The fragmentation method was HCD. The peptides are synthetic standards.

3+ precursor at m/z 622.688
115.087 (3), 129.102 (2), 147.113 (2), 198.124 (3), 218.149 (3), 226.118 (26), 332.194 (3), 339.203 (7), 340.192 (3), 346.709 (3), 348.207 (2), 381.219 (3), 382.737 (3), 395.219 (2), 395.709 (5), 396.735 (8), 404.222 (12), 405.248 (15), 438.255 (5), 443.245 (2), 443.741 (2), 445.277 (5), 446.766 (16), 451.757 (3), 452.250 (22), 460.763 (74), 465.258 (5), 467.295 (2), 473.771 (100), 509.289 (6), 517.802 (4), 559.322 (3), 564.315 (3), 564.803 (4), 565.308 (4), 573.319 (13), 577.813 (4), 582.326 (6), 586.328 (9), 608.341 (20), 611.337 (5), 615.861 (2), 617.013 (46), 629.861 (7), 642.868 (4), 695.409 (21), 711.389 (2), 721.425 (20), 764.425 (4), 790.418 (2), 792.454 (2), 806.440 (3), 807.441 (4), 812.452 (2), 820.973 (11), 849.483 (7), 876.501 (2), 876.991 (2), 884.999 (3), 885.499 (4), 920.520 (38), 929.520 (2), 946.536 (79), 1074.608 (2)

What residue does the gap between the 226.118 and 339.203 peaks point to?
The interval measures 113.085 and matches leucine or isoleucine (L/I), residue mass 113.084.

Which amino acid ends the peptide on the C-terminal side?
Lysine (K).

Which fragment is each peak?
129.102	y1-H2O
147.113	y1
198.124	a2
218.149	y2
226.118	b2
332.194	y3
339.203	b3
348.207	b6^2+
396.735	b7^2+
445.277	y4
451.757	b8-H2O^2+
452.250	b8-NH3^2+
460.763	b8^2+
465.258	y8-NH3^2+
467.295	b4
473.771	y8^2+
509.289	b9^2+
564.315	b5-H2O
564.803	b10-NH3^2+
565.308	b10-NH3^2+ 13C
573.319	b10^2+
577.813	y10-NH3^2+
582.326	b5
586.328	y10^2+
608.341	y5
617.013	prec-NH3^3+
629.861	b11^2+
642.868	y11^2+
695.409	b6
711.389	b12^2+
721.425	y6
764.425	y13^2+
792.454	b7
812.452	y14-NH3^2+
820.973	y14^2+
849.483	y7
884.999	y15^2+
885.499	y15^2+ 13C
920.520	b8
946.536	y8

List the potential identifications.
PQIKDLPQPQIYLNAK
Chance of being right: 0.99

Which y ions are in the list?
y1, y2, y3, y4, y5, y6, y7, y8, y10, y11, y13, y14 and y15.

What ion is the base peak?
The m/z 473.771 peak is y8^2+, meaning the last 8 residues (PQIYLNAK), charge 2+.

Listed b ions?
b2, b3, b4, b5, b6, b7, b8, b9, b10, b11 and b12.